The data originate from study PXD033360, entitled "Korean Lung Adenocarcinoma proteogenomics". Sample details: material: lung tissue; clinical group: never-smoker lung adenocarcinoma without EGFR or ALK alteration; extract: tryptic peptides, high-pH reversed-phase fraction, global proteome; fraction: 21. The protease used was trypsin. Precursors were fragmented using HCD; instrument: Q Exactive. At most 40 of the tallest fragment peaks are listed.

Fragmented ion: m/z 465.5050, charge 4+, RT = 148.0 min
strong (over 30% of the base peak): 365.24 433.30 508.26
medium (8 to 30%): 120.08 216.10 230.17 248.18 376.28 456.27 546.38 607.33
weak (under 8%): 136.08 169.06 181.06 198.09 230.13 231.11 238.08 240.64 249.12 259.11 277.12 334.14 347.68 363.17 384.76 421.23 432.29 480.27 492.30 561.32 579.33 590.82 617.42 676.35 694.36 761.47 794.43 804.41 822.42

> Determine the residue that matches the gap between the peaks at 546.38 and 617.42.
The difference is 71.04, which corresponds to alanine (A), residue mass 71.04.

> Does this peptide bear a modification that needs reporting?
Yes, as follows: a TMT 6/10/11-plex tag on the N-terminus and a TMT 6/10/11-plex tag on K13.

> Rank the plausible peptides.
[+229.1629]-DYVSQFEGSALGK[+229.1629]
Conf.: confident

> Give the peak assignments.
| m/z | ion |
|---|---|
| 433.30 | y2 |
| 508.26 | b2 |
| 376.28 | y1 |
| 120.08 | immonium F |
| 546.38 | y3 |
| 230.17 | tag ion |
| 607.33 | b3 |
| 216.10 | int. SQ |
| 277.12 | int. FE |
| 579.33 | a3 |
| 480.27 | a2 |
| 822.42 | b5 |
| 249.12 | int. FE-CO |
| 694.36 | b4 |
| 761.47 | y6 |
| 804.41 | b5-H2O |
| 676.35 | b4-H2O |
| 617.42 | y4 |
| 259.11 | int. FE-H2O |
| 198.09 | int. SQ-H2O |
| 334.14 | int. FEG |
| 363.17 | int. SQF |
| 136.08 | immonium Y |
| 794.43 | a5 |

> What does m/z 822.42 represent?
Assignment for m/z 822.42: b5, i.e. the first 5 residues (DYVSQ), charge 1+.